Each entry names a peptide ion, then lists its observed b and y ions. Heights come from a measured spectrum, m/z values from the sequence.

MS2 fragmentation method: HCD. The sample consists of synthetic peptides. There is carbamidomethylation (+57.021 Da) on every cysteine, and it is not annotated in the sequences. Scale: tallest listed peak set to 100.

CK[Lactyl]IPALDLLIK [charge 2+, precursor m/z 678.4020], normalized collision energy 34
147.113 : 14 y1+
260.197 : 12 y2+
373.281 : 11 y3+
441.787 : 5 y8++
486.365 : 11 y4+
601.392 : 5 y5+
714.476 : 5 y6+
785.513 : 5 y7+
882.566 : 100 y8+
995.650 : 24 y9+

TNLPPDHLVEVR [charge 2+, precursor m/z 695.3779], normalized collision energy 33
175.119 : 38 y1+
216.098 : 81 b2+
274.187 : 18 y2+
329.182 : 7 b3+
376.724 : 4 y6++
482.764 : 18 y8++
502.298 : 8 y4+
531.291 : 100 y9++
615.382 : 6 y5+
752.441 : 24 y6+
867.468 : 7 y7+
964.521 : 43 y8+
1061.574 : 89 y9+
1174.658 : 9 y10+

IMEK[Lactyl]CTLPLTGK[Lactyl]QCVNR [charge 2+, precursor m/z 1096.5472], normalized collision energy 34
175.119 : 66 y1+
245.132 : 62 b2+
574.291 : 43 b4+
1516.775 : 100 b12+